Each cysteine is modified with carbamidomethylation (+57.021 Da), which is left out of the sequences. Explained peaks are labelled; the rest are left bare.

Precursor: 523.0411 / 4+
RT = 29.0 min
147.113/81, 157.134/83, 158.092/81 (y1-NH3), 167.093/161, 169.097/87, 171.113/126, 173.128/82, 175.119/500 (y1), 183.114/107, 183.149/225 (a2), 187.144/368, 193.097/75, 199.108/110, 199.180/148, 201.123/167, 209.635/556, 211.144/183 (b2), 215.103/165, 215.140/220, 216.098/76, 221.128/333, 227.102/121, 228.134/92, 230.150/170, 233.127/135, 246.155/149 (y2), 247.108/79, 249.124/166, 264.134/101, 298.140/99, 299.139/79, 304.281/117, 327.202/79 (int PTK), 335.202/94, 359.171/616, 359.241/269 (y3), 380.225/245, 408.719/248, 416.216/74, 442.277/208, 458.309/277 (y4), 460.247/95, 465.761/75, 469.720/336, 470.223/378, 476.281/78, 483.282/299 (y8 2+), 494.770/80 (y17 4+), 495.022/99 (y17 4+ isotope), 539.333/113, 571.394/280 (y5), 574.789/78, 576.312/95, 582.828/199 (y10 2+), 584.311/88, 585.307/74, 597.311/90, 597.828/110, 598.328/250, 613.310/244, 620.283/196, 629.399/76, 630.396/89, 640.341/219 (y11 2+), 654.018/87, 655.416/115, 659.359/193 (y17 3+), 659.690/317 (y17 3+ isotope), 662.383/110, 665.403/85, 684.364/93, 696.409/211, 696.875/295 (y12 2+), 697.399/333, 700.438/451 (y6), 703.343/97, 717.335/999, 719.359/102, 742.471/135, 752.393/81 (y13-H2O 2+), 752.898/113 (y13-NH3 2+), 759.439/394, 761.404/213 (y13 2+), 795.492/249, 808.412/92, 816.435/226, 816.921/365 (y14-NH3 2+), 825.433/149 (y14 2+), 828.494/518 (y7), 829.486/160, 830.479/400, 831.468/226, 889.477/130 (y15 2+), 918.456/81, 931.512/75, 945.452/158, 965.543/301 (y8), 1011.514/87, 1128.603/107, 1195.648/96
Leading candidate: LPTKQELDAQHQELVLAR
Confidence: near certain, 99%
Alternative assignments: none close
Calculated mass: 2088.1328 Da | Precursor mass error: +1.2 ppm | Matched intensity: 32% | Bond coverage: 16 of 17 | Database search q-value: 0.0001 | Organism: Toxoplasma gondii | Neutral mass: 2088.135 Da | Order not shown by the fragments: A9-Q10

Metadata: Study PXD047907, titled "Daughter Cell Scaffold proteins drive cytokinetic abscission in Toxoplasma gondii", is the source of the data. The specimen is from Toxoplasma gondii GT1. Tachyzoite lysates immunoprecipitated with anti-HA (Protein A beads); inputs urea/trypsin digested, IPs digested with iST kit (Trypsin/LysC); nanoLC C18 90 min gradient on Q Exactive HF, DDA top20 HCD. Sample conditions: material: tachyzoites. Digestion protease: trypsin.